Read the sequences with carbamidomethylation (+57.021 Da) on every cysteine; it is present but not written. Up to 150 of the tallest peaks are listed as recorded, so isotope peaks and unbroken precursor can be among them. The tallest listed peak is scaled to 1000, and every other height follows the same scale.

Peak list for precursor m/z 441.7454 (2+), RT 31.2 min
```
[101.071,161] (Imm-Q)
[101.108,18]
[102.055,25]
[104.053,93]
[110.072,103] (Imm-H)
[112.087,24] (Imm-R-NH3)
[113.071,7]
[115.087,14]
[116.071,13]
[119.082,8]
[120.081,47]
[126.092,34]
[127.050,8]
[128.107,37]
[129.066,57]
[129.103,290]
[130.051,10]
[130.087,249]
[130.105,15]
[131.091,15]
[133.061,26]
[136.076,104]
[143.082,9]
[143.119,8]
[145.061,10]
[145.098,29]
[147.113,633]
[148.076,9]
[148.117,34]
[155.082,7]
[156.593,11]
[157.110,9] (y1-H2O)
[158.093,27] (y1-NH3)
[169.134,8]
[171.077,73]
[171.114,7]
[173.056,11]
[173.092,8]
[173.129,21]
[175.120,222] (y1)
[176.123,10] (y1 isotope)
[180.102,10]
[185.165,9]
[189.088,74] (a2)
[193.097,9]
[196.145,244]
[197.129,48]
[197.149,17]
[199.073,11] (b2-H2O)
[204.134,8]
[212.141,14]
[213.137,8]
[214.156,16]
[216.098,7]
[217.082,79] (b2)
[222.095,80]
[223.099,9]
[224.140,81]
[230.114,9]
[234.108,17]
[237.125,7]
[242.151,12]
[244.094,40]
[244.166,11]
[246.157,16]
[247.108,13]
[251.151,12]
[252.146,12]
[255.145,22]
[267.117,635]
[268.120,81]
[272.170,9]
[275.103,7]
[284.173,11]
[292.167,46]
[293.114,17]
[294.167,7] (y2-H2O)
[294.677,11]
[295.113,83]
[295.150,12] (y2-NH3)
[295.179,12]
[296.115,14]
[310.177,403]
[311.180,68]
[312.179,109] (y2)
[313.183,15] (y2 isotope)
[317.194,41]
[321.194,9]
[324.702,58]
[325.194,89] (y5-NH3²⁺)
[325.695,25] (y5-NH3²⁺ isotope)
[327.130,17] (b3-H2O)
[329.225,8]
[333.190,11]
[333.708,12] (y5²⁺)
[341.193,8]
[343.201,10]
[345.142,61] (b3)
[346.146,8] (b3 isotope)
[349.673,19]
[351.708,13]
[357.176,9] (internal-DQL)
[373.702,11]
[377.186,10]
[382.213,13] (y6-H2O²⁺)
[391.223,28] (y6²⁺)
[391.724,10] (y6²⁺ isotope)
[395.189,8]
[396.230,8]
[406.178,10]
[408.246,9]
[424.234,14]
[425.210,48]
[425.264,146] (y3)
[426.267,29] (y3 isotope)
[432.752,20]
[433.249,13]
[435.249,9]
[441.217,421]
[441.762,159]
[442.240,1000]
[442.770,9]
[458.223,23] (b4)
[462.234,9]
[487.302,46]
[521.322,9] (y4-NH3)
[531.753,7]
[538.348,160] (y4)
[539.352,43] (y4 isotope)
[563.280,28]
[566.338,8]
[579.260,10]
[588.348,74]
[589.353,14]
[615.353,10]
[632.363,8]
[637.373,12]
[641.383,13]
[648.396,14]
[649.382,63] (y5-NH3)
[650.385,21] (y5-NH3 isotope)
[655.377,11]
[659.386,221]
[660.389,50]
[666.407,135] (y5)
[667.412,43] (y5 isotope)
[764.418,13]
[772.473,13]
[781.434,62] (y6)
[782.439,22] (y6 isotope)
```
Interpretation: TDQLLHR - firm
Monoisotopic mass: 881.4719 Da; Intensity explained: 22%; Bond coverage: 6 of 6; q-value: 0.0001

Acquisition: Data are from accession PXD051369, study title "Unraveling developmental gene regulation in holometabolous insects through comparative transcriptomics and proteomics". organism=Bombyx mori. Sample conditions: material: whole animal; time: pupa, day 3 post-pupation; stage: pupa. Enzyme: trypsin. The spectra come from Orbitrap Exploris 480, and fragmentation was by HCD.